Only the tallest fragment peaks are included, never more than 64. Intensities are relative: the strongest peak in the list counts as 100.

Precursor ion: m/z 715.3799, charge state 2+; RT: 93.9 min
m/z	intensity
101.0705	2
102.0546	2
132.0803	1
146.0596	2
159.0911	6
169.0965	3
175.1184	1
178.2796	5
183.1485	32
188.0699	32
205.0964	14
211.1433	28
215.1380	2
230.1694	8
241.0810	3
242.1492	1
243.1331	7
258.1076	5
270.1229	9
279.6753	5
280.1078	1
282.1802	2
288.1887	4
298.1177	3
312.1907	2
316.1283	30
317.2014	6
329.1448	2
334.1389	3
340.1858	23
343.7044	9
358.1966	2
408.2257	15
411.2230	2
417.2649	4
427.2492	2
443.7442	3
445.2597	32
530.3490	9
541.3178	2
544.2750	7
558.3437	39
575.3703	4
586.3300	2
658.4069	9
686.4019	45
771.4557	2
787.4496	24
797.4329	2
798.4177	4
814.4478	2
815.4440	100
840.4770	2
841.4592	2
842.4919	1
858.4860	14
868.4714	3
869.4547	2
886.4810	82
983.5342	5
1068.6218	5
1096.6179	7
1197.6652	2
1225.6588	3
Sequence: (tmt)-SQLQEAPLEW
Confidence in the match: 99%
Elemental formula: C62[13C]4H101N14[15N]O20 | Calculated mass: 1428.7452 Da | Intensity explained: 84% | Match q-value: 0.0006 | Observed mass: 1428.745 Da | Peptide ends: one end was not made by the enzyme | Order taken from the database: none
Peak annotations: 205.10: y1+, 334.14: y2+, 544.28: y4+, 317.20: b1+, 445.26: b2+, 558.34: b3+, 686.40: b4+, 815.44: b5+, 886.48: b6+, 983.53: b7+, 1096.62: b8+, 1225.66: b9+, 316.13: y2-H2O+, 427.25: b2-H2O+, 541.32: b3-NH3+, 797.43: b5-H2O+, 798.42: b5-NH3+, 868.47: b6-H2O+, 869.45: b6-NH3+, 417.26: a2+, 530.35: a3+, 658.41: a4+, 787.45: a5+, 858.49: a6+, 1068.62: a8+, 1197.67: a9+, 169.10: int(AP), 183.15: int(PL-CO), 211.14: int(PL), 215.14: int(LE-CO), 242.15: int(QL), 243.13: int(LE), 258.11: int(QE), 282.18: int(APL), 329.14: int(QEA), 340.19: int(PLE), 411.22: int(EAPL), 101.07: Q immonium, 102.05: E immonium, 159.09: W immonium, 230.17: whole tag

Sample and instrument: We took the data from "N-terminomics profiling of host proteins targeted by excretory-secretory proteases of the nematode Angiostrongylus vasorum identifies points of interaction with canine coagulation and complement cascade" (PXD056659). The study's record names Canis lupus familiaris and Angiostrongylus vasorum. The study asks which canine blood proteins are cleaved by excretory/secretory proteins (ESP, containing proteases) of the nematode Angiostrongylus vasorum. Plasma and serum from 5 healthy dogs were incubated with ESP or PBS. N-terminal peptides were enriched by TAILS with TMT10plex labelling, so each run holds all 10 samples of one material, injected in technical triplicate. The sample: material: serum; health: healthy; tmt channels: Angiostrongylus vasorum ESP-treated and PBS control, 5 dogs each; extract: post-polymer N-terminal peptides (TAILS). Protease for the digest: trypsin. Tandem mass spectra were obtained on Orbitrap Fusion Lumos by means of HCD fragmentation.